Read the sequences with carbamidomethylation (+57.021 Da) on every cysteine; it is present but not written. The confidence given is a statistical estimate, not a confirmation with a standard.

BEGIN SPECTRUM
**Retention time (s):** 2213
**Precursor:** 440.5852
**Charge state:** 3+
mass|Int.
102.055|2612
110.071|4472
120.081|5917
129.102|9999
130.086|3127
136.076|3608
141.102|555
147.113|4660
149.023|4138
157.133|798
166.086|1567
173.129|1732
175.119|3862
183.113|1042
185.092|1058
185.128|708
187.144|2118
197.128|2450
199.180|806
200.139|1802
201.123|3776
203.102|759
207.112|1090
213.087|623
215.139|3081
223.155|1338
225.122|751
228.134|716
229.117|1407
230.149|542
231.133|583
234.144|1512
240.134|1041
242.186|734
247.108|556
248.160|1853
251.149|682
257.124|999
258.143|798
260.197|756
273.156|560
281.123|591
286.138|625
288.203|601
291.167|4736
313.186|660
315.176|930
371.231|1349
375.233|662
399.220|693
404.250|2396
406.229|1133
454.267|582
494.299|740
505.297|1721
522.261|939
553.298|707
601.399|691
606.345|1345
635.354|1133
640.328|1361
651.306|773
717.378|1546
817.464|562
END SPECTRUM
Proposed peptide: LKEITETTIGSK
Conf.: 99%
Molecular formula: C57H102N14O21
Error: -0.5 ppm
Explained intensity: 36%
Backbone bonds with an ion: 8 of 11
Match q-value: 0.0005
Residues the ladder does not order: L1-K2, I4-E6
Assigned peaks: 102.055 [Imm-E], 129.102 [y1-H2O], 130.086 [y1-NH3], 147.113 [y1], 234.144 [y2], 240.134 [IGS-H2O internal], 242.186 [b2], 258.143 [IGS internal], 273.156 [y3-H2O], 291.167 [y3], 371.231 [b3], 399.220 [b7-H2O²⁺], 404.250 [y4], 505.297 [y5], 606.345 [y6], 717.378 [y7-H2O]

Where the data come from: Biological source: Schistosoma mansoni. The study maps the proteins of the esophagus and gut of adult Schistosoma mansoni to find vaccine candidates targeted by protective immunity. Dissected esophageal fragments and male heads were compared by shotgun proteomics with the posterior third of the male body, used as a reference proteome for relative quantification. Experimental condition: material: male posterior third (back end); time: adult, 45 days after mouse infection; sex: male. Protease: trypsin.